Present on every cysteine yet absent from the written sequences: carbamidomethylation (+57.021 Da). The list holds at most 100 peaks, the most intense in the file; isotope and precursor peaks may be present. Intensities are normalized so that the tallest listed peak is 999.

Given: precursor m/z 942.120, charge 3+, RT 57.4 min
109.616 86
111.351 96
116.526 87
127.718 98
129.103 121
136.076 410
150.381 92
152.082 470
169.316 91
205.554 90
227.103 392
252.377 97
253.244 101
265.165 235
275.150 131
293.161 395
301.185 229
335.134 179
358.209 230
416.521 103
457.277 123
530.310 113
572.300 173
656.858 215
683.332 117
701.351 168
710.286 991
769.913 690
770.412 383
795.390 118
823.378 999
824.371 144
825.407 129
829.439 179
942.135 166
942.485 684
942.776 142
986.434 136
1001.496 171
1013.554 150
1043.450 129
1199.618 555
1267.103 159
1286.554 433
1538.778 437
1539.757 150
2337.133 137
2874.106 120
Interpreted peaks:
129.103 → y1-H2O+
136.076 → immonium Y
152.082 → a1+
227.103 → int. EP
265.165 → a2+
275.150 → b2-H2O+
293.161 → b2+
301.185 → y3+
335.134 → int. YGN
358.209 → y4+
457.277 → y5+
572.300 → y6+
656.858 → y13++
683.332 → y7-H2O+
701.351 → y7+
710.286 → b6+
769.913 → y15++
770.412 → y15++ M+1
823.378 → b7+
825.407 → y16-H2O++
829.439 → y8+
986.434 → b8+
1001.496 → y19++
1013.554 → y10+
1043.450 → b9+
1199.618 → y12+
1286.554 → b11+
1538.778 → y15+
Putative peptide: [+42.0106]-HIDCAAIYGNEPEIGEALKEDVGPGK
Conf.: 0.55
Also possible: none of these 0.45
Measured neutral mass: 2823.338 Da

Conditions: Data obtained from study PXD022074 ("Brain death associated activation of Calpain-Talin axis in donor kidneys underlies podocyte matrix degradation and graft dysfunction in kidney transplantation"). In terms of species, the sample is from Homo sapiens. The sample: run type: fraction series; material: kidney cortex biopsy, pooled; fraction: gel slice 16. Digestion of the proteins employed trypsin. Acquired on Q Exactive HF.